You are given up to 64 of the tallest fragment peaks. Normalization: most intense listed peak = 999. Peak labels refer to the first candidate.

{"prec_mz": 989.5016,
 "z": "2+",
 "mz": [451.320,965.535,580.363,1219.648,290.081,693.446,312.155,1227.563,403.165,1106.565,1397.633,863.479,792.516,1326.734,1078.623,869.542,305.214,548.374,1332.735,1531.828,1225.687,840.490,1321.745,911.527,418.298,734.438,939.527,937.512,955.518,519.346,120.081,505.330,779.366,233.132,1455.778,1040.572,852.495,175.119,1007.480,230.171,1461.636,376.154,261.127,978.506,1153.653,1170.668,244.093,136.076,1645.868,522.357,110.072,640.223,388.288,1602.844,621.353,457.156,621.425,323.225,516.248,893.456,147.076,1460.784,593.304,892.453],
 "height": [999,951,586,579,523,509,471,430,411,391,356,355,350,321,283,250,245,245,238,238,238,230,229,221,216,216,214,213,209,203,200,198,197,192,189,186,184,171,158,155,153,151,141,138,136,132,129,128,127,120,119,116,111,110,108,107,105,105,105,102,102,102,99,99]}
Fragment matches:
- y1, 175.119
- y8, 965.535
- y9, 1078.623
- y10, 1225.687
- y11, 1326.734
- y12, 1455.778
- y13, 1602.844
- b2, 261.127
- b3, 376.154
- b3-CH4SO, 312.155
- a2, 233.132
- imm(H), 110.072
- imm(F), 120.081
Likeliest peptide: M(+15.99)LDFETFLPMLQHIAR (99%)
Modifications: oxidation on M1; Explained intensity: 23%; Bond coverage: 8 of 15; Protein match: Calglandulin (MYL4, A0A9F2NPL7); Position in protein: 106-121; Order not fixed by the main ion series: M1-L2, P9-A15

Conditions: Derived from Python bivittatus. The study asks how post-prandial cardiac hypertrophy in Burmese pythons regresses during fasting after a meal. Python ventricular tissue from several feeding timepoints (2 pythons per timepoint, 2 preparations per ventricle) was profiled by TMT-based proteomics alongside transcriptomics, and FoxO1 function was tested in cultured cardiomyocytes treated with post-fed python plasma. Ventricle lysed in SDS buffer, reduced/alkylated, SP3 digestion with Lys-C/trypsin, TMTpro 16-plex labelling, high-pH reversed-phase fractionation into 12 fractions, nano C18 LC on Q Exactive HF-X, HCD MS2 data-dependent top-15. Recorded for this sample: material: heart ventricle tissue; mixed: pooled feeding timepoints (TMT multiplex). The protease here was trypsin. Mass spectrometer: Q Exactive HF-X. Charge deconvolution was applied to those fragments whose charge was readable.